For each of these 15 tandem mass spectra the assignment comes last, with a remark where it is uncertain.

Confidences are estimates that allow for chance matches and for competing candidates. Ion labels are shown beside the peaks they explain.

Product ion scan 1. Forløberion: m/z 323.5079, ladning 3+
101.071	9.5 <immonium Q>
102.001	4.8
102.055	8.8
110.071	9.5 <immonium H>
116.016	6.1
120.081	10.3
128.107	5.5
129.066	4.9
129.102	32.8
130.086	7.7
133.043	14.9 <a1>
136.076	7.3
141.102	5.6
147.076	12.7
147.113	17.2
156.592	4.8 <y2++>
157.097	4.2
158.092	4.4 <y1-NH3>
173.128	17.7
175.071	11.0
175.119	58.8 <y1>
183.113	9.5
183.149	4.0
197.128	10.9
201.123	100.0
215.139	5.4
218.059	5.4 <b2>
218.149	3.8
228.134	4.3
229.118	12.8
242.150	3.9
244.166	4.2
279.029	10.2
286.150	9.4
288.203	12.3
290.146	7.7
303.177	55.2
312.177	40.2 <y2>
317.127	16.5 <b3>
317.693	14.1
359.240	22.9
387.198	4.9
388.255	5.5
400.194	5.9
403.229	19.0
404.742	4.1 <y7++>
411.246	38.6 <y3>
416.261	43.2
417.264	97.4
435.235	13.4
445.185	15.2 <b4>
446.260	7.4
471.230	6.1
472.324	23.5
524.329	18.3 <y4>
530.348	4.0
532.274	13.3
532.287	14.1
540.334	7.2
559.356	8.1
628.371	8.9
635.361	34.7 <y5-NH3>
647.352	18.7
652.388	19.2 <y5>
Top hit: C[+57.0215]GVQIVHR
Assignment confidence: near certain
Share of listed intensity explained: 28%

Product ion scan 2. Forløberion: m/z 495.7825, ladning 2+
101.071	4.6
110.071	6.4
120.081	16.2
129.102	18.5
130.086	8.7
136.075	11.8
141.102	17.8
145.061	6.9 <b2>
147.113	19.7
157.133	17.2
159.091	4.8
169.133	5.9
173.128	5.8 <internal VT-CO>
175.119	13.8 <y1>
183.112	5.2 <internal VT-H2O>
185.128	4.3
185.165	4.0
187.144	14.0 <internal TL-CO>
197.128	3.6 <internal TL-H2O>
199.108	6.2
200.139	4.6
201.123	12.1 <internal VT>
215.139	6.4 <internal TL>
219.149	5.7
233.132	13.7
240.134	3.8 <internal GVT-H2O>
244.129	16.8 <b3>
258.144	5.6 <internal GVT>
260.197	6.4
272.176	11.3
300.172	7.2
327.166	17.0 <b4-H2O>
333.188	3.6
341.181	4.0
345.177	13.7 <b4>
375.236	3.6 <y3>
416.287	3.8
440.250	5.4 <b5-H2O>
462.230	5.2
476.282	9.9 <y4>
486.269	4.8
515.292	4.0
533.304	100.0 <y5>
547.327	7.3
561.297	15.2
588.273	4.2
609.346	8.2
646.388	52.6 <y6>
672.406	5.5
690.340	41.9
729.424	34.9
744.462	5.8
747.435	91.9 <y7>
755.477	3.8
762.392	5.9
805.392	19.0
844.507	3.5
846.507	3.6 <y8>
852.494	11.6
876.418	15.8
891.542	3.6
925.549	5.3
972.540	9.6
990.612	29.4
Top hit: SGVTLGTLSR
Assignment confidence: near certain
Share of listed intensity explained: 46%

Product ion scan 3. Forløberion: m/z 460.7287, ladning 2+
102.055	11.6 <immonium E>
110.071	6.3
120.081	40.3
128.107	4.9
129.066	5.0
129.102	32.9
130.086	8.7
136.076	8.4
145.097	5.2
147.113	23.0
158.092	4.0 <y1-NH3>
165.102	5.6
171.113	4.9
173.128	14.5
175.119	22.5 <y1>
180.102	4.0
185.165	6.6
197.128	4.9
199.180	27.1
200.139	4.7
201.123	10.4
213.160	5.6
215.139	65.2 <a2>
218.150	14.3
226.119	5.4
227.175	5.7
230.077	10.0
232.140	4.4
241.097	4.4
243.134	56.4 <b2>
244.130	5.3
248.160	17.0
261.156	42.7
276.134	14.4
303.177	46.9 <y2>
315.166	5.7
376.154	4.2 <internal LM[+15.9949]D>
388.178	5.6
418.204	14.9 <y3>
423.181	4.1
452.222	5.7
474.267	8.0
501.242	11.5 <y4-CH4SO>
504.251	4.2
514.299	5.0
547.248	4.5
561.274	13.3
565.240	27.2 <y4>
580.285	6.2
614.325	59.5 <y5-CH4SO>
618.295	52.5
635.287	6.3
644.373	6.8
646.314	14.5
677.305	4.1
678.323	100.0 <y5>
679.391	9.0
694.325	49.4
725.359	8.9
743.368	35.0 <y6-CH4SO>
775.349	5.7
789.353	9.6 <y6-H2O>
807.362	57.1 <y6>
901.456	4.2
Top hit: IELM[+15.9949]DQR
Assignment confidence: near certain
Share of listed intensity explained: 48%

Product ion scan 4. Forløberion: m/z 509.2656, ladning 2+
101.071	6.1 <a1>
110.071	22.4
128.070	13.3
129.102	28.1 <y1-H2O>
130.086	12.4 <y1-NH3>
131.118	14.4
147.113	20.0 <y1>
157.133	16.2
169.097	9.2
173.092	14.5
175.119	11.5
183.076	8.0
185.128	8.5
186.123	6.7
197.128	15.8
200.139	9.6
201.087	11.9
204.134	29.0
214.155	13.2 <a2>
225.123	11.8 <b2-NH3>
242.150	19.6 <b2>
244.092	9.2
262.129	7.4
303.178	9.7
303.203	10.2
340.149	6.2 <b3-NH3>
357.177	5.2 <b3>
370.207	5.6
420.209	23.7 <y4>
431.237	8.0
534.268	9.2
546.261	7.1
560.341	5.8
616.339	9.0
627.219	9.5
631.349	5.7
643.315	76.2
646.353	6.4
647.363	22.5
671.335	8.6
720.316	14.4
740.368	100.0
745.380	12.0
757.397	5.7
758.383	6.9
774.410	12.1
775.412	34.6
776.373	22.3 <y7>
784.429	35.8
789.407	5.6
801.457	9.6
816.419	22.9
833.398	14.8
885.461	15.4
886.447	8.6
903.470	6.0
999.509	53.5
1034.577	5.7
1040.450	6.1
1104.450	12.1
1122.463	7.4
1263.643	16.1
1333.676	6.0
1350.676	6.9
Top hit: QLDQIGSEK
Assignment confidence: toss-up
Runners-up: QIDQIGSEK [toss-up]

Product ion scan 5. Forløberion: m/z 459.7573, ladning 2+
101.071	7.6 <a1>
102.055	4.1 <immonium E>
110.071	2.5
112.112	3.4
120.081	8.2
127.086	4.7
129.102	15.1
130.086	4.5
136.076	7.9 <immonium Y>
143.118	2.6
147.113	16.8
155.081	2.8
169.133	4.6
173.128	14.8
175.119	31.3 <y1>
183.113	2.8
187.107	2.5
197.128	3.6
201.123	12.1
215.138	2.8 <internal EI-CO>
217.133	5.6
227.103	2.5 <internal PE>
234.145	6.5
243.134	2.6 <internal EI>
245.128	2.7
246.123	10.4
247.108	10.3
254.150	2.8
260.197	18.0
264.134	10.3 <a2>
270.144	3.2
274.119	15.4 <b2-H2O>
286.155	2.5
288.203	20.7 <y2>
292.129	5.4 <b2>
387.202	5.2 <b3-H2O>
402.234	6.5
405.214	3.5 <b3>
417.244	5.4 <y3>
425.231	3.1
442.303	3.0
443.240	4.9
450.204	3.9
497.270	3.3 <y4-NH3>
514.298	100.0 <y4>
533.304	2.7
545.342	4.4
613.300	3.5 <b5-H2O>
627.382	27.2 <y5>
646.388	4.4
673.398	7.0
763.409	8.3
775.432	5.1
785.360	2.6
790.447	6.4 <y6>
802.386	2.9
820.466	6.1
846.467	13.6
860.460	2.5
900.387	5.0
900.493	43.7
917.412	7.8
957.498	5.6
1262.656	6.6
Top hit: QYLPEIR
Assignment confidence: near certain
Share of listed intensity explained: 46%

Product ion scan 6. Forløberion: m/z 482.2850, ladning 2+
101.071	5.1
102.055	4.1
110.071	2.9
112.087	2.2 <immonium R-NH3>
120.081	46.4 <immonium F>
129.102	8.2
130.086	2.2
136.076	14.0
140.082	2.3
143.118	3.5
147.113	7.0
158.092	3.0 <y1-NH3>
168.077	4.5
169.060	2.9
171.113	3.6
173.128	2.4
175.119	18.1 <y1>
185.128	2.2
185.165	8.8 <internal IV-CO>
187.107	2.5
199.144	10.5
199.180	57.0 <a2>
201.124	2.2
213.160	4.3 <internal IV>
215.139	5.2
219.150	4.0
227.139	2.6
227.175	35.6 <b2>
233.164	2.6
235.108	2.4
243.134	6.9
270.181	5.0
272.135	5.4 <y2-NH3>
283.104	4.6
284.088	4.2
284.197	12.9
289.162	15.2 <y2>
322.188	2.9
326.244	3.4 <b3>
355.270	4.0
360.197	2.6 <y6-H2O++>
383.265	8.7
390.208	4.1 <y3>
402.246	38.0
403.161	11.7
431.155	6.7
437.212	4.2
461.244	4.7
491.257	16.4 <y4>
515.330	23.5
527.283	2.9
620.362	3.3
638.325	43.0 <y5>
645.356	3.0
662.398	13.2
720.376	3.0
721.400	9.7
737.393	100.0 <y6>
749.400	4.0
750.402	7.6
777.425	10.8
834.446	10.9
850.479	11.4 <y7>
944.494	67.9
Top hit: IIVFTTNR
Assignment confidence: near certain
Share of listed intensity explained: 50%

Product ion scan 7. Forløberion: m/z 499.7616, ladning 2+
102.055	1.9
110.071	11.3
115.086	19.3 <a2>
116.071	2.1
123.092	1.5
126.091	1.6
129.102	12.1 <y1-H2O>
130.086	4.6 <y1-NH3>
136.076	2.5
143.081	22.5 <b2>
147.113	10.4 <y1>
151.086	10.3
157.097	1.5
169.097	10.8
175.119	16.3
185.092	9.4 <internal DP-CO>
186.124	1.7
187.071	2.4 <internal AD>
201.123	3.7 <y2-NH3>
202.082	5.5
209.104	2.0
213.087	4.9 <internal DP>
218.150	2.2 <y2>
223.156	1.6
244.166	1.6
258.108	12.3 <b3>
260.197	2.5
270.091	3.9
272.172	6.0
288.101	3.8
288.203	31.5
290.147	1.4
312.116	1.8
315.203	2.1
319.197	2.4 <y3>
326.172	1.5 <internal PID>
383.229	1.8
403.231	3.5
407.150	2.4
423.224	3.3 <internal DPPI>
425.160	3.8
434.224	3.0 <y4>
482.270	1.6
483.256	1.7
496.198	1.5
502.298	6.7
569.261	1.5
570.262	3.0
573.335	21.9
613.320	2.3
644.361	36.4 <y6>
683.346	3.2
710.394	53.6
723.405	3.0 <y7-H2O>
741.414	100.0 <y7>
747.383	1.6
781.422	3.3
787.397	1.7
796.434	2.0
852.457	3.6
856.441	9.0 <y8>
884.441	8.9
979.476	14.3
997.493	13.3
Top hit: AADPPIDTAK
Assignment confidence: near certain
Share of listed intensity explained: 48%

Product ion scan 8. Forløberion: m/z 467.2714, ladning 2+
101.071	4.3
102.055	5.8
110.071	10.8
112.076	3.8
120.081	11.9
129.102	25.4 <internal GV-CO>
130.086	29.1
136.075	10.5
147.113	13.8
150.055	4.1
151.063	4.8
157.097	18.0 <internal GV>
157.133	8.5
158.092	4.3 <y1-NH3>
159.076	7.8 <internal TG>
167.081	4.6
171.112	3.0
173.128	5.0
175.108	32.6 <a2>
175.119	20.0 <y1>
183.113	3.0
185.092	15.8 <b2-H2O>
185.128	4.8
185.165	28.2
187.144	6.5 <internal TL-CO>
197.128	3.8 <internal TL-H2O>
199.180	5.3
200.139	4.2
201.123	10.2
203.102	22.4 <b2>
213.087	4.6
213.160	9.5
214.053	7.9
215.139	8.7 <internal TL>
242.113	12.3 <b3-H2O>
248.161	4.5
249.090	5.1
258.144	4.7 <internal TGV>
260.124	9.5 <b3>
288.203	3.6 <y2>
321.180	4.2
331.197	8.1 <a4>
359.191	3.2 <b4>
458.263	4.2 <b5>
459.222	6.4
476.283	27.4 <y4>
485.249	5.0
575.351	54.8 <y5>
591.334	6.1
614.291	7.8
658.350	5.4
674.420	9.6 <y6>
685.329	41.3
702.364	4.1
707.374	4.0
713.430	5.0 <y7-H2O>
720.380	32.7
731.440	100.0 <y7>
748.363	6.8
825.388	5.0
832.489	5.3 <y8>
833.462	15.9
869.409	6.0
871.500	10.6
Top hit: TTGVVSTLR
Assignment confidence: near certain
Share of listed intensity explained: 53%

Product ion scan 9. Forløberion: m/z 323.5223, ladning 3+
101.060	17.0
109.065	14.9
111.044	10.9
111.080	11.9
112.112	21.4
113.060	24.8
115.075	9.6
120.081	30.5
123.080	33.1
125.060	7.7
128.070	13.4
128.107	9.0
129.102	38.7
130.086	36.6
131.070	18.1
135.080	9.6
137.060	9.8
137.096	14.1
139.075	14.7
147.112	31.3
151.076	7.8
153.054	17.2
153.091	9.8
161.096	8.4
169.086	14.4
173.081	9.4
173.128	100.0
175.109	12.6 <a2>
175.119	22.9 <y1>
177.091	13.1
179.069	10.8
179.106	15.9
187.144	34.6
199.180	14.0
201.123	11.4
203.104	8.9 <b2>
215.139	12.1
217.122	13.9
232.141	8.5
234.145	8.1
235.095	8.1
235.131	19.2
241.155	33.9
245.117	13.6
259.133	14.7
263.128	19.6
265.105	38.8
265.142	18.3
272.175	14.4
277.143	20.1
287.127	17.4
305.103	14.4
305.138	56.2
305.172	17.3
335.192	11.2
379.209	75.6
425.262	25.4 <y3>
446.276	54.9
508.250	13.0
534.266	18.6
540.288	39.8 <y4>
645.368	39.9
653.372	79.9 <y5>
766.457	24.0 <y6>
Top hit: TTLLDHIR
Assignment confidence: near certain
Share of listed intensity explained: 15%

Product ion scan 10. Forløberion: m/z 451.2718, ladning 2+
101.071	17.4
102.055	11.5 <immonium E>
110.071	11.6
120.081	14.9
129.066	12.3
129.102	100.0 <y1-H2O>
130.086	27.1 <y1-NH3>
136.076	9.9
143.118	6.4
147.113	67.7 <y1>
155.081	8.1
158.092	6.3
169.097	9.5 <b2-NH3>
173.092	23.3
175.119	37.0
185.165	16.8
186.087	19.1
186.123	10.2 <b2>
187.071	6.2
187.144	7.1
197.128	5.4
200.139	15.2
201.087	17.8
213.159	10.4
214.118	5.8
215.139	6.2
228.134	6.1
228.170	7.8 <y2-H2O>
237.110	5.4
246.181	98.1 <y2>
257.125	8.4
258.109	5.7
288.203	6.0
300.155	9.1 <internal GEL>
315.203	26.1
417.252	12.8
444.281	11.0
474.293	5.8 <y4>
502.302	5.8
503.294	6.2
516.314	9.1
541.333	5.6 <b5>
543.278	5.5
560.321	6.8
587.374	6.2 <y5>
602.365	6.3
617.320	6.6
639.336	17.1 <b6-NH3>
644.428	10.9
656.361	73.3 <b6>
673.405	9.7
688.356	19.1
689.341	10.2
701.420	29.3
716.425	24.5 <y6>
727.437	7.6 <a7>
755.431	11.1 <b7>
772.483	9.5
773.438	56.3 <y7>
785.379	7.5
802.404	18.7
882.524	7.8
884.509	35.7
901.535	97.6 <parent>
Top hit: KGELLDVK
Assignment confidence: near certain
Share of listed intensity explained: 54%

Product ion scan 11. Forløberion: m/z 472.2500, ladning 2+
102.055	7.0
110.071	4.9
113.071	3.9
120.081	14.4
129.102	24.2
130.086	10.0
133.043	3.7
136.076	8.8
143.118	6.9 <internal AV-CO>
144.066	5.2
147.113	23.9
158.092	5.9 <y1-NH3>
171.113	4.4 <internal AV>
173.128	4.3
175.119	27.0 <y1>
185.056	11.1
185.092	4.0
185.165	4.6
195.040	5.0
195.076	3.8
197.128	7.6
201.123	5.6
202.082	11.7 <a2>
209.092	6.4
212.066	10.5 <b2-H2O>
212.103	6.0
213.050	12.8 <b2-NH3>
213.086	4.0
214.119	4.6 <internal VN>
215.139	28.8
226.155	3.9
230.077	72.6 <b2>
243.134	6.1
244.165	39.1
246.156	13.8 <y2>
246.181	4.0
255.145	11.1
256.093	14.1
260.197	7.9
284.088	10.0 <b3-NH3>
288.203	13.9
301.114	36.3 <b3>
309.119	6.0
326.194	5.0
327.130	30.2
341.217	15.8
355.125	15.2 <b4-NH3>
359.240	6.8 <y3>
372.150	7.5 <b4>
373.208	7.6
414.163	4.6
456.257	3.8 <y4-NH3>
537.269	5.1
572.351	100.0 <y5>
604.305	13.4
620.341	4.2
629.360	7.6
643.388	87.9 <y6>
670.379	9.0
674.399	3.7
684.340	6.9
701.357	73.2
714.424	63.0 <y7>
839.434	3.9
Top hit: DNAAVNIAR
Assignment confidence: near certain
Share of listed intensity explained: 50%

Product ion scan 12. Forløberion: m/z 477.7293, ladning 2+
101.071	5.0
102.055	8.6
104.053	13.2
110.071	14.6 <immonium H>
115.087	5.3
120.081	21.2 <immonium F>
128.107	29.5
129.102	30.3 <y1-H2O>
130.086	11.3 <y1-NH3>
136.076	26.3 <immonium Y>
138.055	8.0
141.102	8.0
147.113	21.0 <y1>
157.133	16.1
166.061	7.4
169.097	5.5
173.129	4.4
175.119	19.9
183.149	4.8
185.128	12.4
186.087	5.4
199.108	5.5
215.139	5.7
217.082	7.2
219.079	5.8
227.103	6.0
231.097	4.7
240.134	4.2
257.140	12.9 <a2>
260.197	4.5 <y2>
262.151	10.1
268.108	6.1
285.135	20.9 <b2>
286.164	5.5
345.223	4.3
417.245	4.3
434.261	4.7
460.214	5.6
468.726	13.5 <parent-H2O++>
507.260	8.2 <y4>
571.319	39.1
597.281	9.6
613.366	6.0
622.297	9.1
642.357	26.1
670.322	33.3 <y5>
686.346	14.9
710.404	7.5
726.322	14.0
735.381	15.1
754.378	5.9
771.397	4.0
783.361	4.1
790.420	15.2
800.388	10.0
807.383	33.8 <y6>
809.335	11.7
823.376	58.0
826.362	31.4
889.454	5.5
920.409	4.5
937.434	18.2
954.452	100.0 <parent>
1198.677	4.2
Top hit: FHYSC[+57.0215]LK
Assignment confidence: near certain
Share of listed intensity explained: 39%

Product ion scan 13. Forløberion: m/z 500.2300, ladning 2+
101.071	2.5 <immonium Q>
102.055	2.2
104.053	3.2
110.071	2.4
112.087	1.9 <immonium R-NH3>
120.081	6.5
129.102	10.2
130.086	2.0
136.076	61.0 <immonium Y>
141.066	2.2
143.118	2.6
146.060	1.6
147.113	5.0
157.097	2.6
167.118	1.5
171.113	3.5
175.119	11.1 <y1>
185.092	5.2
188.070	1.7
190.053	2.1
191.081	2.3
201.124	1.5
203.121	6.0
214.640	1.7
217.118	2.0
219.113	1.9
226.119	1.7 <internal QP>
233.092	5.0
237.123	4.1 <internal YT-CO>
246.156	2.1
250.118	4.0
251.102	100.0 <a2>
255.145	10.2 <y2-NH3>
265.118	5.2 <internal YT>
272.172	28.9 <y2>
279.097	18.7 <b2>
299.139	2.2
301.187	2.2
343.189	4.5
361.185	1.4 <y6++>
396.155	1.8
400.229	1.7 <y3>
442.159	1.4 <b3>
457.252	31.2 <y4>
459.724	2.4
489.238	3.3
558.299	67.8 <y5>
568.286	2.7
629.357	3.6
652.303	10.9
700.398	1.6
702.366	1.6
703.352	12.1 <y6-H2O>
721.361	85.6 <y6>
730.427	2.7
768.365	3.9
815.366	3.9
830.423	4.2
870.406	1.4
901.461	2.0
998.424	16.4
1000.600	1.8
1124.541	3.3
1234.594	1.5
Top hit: DYYTGQPR
Assignment confidence: near certain
Share of listed intensity explained: 74%

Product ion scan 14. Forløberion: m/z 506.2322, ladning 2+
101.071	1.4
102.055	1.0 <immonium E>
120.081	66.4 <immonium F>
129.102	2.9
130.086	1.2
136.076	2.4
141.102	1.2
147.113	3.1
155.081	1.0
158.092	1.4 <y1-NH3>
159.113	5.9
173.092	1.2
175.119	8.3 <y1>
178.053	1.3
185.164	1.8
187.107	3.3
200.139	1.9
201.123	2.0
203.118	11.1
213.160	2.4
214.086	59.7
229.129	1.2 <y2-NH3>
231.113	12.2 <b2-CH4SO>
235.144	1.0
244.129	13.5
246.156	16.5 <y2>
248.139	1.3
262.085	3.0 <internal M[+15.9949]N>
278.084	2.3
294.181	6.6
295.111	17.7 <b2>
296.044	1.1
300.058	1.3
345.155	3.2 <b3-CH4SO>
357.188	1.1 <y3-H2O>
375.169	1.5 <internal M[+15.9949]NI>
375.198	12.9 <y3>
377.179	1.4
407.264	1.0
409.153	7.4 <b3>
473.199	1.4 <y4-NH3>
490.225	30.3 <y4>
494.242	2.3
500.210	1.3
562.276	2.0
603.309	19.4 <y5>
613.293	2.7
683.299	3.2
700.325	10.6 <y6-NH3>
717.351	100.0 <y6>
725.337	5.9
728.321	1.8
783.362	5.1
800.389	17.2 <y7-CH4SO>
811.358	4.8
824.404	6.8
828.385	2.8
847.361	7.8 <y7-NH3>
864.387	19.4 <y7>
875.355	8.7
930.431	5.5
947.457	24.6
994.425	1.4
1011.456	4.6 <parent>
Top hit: FM[+15.9949]NIDEAR
Assignment confidence: near certain
Share of listed intensity explained: 63%

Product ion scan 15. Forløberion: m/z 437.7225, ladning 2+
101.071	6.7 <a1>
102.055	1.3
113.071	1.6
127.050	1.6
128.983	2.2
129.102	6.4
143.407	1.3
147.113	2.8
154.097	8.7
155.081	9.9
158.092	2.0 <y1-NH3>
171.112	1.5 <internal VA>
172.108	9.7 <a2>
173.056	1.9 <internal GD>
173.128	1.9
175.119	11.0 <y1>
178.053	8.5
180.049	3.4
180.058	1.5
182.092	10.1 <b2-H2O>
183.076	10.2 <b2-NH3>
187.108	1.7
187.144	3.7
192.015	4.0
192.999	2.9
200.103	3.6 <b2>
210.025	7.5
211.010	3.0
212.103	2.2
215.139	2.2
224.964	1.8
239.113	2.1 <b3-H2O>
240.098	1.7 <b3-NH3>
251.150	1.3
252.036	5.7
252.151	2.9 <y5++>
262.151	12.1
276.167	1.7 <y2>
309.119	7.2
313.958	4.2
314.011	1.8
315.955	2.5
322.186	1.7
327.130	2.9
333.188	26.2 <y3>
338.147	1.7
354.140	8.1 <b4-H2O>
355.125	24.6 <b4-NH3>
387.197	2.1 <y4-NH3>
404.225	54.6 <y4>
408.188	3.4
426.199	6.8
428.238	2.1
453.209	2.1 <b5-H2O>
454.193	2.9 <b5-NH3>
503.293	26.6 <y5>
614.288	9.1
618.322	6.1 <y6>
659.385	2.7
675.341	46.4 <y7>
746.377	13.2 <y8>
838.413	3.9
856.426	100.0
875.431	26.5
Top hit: QAGDVAGTR
Assignment confidence: near certain
Share of listed intensity explained: 50%

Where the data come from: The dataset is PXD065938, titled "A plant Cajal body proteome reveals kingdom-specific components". Source species: Nicotiana benthamiana. For digestion, trypsin was used. Fragment peaks have been charge-reduced to 1+ wherever their charge could be determined.